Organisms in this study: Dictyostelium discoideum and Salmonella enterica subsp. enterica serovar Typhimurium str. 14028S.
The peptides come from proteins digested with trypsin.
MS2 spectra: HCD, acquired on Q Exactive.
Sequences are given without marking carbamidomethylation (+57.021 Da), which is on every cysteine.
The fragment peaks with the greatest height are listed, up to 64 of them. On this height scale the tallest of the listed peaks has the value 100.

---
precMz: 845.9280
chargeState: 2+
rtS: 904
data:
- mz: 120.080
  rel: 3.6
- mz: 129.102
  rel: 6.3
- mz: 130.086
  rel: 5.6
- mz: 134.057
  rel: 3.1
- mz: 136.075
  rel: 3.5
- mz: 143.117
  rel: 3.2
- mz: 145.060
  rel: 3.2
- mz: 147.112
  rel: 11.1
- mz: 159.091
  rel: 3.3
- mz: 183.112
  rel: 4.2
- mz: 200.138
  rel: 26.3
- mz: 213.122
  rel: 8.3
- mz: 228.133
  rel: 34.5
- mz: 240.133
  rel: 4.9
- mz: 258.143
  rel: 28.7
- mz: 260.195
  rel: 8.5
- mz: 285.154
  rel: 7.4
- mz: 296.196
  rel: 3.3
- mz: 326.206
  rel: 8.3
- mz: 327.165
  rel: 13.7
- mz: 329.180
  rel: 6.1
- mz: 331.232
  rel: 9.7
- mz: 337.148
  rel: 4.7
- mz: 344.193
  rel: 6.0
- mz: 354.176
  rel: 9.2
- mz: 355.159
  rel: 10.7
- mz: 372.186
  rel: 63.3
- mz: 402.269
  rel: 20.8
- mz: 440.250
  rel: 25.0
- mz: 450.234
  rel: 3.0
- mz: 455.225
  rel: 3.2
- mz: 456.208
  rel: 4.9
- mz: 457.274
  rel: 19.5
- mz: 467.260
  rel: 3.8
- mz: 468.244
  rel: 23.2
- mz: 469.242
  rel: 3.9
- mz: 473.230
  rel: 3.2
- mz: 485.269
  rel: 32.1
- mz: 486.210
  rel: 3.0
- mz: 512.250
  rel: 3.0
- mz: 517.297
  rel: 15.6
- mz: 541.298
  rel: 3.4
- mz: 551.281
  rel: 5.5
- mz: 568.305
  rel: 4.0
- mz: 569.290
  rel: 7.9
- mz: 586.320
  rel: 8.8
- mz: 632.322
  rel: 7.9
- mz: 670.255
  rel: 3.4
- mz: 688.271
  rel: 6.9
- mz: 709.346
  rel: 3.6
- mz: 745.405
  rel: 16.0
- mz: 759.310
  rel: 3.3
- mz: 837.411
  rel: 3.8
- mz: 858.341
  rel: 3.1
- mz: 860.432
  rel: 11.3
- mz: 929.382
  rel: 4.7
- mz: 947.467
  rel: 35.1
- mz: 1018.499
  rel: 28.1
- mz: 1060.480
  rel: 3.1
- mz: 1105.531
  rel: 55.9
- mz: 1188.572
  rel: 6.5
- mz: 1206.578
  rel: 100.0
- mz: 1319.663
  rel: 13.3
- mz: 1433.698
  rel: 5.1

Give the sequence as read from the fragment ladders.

The 2+ precursor ion, m/z 845.9280, has neutral mass 1689.841 Da.

Here is the y series, read from the C-terminus and starting from water plus a proton (19.018):
y1 147.112: +128.094 = K
y2 260.195: +113.083 = L/I
y3 331.232: +71.037 = A
y4 402.269: +71.037 = A
y5 517.297: +115.028 = D
y6 632.322: +115.025 = D
y7 745.405: +113.083 = L/I
y8 860.432: +115.027 = D
y9 947.467: +87.035 = S
y10 1018.499: +71.032 = A
y11 1105.531: +87.032 = S
y12 1206.578: +101.047 = T
y13 1319.663: +113.085 = L/I
y14 1433.698: +114.035 = N
The whole peptide (MH+) lies 257.15 above the last y ion, matching a gap that may be E + K, or R + T (this step gives no order)

The b ladder begins at 1.007 (a proton) and is read from the N-terminus:
b2 145.060: +144.053 = a gap that may be G + S (this step gives no order)
b3 258.143: +113.083 = L/I
b4 372.186: +114.043 = N
b5 485.269: +113.083 = L/I
b6 586.320: +101.051 = T

Reading, N- to C-terminus: [gap 144.053]LNLTSASDLDDAALK (unresolved stretches are given as masses). Any L could be I.

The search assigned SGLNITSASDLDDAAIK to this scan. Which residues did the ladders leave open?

144.053 Da is SG, whose residues add up to 144.053.
Its calculated mass is 1689.842 Da, and the precursor gives 1689.841.

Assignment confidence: high
Identified fragments: 129.102 (y1-H2O) | 130.086 (y1-NH3) | 145.060 (b2) | 147.112 (y1) | 200.138 (internal LN-CO) | 228.133 (internal LN) | 240.133 (b3-H2O) | 258.143 (b3) | 260.195 (y2) | 285.154 (internal GLN) | 329.180 (internal NIT) | 331.232 (y3) | 344.193 (a4) | 354.176 (b4-H2O) | 355.159 (b4-NH3) | 372.186 (b4) | 402.269 (y4) | 457.274 (a5) | 467.260 (b5-H2O) | 468.244 (b5-NH3) | 485.269 (b5) | 517.297 (y5) | 568.305 (b6-H2O) | 569.290 (b6-NH3) | 586.320 (b6) | 632.322 (y6) | 745.405 (y7) | 837.411 (precursor-NH3^2) | 860.432 (y8) | 947.467 (y9) | 1018.499 (y10) | 1105.531 (y11) | 1188.572 (y12-H2O) | 1206.578 (y12) | 1319.663 (y13) | 1433.698 (y14)